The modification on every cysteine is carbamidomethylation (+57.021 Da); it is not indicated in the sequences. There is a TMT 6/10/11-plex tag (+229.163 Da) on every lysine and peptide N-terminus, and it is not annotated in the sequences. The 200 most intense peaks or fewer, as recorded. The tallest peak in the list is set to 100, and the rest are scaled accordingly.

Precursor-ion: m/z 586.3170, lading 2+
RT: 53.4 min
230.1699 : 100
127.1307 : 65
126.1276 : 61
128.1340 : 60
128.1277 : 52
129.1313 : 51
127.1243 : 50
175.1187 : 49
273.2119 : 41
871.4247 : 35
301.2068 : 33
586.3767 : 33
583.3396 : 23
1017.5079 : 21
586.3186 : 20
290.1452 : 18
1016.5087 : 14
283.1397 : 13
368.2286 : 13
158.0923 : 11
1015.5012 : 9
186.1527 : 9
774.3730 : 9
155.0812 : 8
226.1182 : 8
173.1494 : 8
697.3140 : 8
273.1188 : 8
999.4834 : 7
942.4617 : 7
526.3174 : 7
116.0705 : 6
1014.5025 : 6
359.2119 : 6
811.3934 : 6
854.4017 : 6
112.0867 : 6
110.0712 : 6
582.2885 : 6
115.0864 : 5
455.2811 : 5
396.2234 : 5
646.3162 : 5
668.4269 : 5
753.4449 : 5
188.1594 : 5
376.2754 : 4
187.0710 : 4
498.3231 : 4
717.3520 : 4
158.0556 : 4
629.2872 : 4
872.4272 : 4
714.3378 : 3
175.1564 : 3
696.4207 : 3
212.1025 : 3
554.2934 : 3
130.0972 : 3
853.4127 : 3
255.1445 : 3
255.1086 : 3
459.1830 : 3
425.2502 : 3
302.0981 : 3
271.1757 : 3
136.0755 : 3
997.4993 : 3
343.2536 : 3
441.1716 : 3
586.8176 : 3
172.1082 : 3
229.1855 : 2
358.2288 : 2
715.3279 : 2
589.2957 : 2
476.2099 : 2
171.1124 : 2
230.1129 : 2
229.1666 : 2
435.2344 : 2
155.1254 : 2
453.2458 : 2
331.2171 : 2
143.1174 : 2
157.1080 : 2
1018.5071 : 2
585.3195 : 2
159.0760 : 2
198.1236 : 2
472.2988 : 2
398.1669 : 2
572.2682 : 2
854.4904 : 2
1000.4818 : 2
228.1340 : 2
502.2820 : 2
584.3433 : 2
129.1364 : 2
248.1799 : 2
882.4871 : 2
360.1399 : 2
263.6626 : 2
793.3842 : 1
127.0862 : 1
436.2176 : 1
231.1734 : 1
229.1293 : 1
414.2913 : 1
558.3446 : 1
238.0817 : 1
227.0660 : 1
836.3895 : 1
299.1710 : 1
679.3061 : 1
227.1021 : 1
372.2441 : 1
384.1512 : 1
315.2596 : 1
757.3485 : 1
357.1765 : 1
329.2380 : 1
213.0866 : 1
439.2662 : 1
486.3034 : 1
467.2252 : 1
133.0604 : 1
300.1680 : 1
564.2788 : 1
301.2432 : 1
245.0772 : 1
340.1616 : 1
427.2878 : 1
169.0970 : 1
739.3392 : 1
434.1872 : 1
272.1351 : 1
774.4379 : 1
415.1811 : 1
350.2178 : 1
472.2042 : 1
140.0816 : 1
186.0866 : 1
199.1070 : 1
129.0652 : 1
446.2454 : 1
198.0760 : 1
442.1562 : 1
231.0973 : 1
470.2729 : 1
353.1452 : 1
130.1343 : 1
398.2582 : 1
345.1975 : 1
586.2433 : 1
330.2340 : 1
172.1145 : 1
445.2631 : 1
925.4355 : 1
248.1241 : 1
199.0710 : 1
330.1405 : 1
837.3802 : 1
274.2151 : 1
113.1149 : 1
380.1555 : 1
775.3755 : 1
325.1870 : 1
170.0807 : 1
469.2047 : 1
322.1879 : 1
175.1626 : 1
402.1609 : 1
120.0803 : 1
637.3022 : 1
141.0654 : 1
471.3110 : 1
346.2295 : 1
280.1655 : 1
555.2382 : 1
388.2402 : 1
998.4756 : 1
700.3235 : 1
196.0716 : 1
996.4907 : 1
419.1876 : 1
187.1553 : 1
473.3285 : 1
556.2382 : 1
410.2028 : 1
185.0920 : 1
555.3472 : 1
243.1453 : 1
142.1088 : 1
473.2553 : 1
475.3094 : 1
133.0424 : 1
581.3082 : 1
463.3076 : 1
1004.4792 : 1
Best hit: APGAGLGQ[+0.9840]DR
Confidence in the match: 99%
Other possibilities: -
Modified residues: deamidation on Q8
Molecular formula: C46[13C]4H83N14[15N]O17
Monoisotopic mass: 1170.6196 Da
Mass error: -0.1 ppm
Bond coverage: 9 of 9
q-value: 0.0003
Organism: Homo sapiens
Precursor neutral mass: 1170.619 Da
Order not shown by the fragments: none
Fragment matches: 175.1187 y1, 290.1452 y2, 419.1876 y3, 476.2099 y4, 589.2957 y5, 646.3162 y6, 717.3520 y7, 774.3730 y8, 871.4247 y9, 436.2176 y9++, 301.2068 b1, 398.2582 b2, 455.2811 b3, 526.3174 b4, 583.3396 b5, 696.4207 b6, 753.4449 b7, 882.4871 b8, 157.1080 y1-H2O, 158.0923 y1-NH3, 272.1351 y2-H2O, 273.1188 y2-NH3, 402.1609 y3-NH3, 459.1830 y4-NH3, 572.2682 y5-NH3, 629.2872 y6-NH3, 700.3235 y7-NH3, 757.3485 y8-NH3, 853.4127 y9-H2O, 854.4017 y9-NH3, 273.2119 a1, 427.2878 a3, 498.3231 a4, 555.3472 a5, 668.4269 a6, 854.4904 a8, 586.3186 parent++, 127.0862 int PG-CO, 129.0652 int GA, 143.1174 int GL-CO, 155.0812 int PG, 159.0760 int GQ[+0.9840]-CO, 171.1124 int GL, 186.0866 int GAG, 187.0710 int GQ[+0.9840], 226.1182 int PGA, 228.1340 int GLG, 245.0772 int Q[+0.9840]D, 283.1397 int PGAG, 299.1710 int GAGL, 302.0981 int GQ[+0.9840]D, 357.1765 int GLGQ[+0.9840], 396.2234 int PGAGL, 415.1811 int LGQ[+0.9840]D, 453.2458 int PGAGLG, 112.0867 imm R-NH3, 230.1699 tag ion, 126.1276 reporter, 127.1243 reporter, 127.1307 reporter, 128.1277 reporter, 128.1340 reporter, 129.1313 reporter, 129.1364 reporter, 130.1343 reporter, 231.1734 tag ion M+1, 274.2151 a1 M+1, 584.3433 b5 M+1, 586.8176 parent++ M+1, 775.3755 y8 M+1, 872.4272 y9 M+1

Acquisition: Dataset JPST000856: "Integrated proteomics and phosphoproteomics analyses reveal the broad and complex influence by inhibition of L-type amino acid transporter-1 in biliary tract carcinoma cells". Sampled organism(s): Homo sapiens. Recorded for this sample: strain: HuCCT1; material: biliary tract cancer cells; extract: whole proteome. The peptides come from proteins digested with trypsin. These spectra were measured on Q Exactive.